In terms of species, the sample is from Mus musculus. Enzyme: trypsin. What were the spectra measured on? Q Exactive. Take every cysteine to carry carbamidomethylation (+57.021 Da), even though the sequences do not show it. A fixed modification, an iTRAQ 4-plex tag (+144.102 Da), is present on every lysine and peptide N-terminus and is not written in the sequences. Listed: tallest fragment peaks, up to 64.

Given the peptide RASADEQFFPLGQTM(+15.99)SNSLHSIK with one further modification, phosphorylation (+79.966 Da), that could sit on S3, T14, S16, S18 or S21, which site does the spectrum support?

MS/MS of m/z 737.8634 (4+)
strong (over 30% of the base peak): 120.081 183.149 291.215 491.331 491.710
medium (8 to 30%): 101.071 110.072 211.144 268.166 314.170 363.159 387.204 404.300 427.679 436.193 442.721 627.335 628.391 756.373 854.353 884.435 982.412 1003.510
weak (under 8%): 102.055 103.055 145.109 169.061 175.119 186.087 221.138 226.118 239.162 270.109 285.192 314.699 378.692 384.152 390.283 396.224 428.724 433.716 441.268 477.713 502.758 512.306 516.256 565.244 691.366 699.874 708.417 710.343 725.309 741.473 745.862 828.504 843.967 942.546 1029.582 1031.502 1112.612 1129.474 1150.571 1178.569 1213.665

What is seen for b5++ at 363.159, b7++ at 491.710 and b7 at 982.412 fits S3 and does not fit T14. On the basis of b5++ at 363.159, b7++ at 491.710 and b7 at 982.412, the site that fits is S3, not S16. S3 accounts for b5++ at 363.159, b7++ at 491.710 and b7 at 982.412, which S18 cannot do. Modification site S3, peptide RAS(+79.97)ADEQFFPLGQTM(+15.99)SNSLHSIK.

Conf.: 0.99
What each peak is: immonium F (120.081), y1 (291.215), y3 (491.331), b7++ (491.710), int(PL-CO) (183.149), b5-H3PO4++ (314.170), b7-H3PO4++ (442.721), immonium H (110.072), b5++ (363.159), y4 (628.391), y2 (404.300), int(PL) (211.144), b5-H3PO4 (627.335), b7-H3PO4 (884.435), immonium Q (101.071), b7 (982.412), int(PLG) (268.166), b6++ (427.679), b6-H3PO4 (756.373), b6 (854.353), y8 (1029.582), b3-H3PO4 (441.268), b8-H3PO4 (1031.502), int(GQ) (186.087), b5 (725.309), b8-H3PO4++ (516.256), intact tag (145.109), b6-H3PO4++ (378.692), y6 (828.504), b9-H3PO4 (1178.569), y5 (741.473), y10-CH4SO (1213.665), y9-CH4SO (1112.612), b4-H3PO4 (512.306), b8 (1129.474), b8++ (565.244), y4++ (314.699), b3-H3PO4++ (221.138), int(PLGQ) (396.224), immonium E (102.055), y7 (942.546)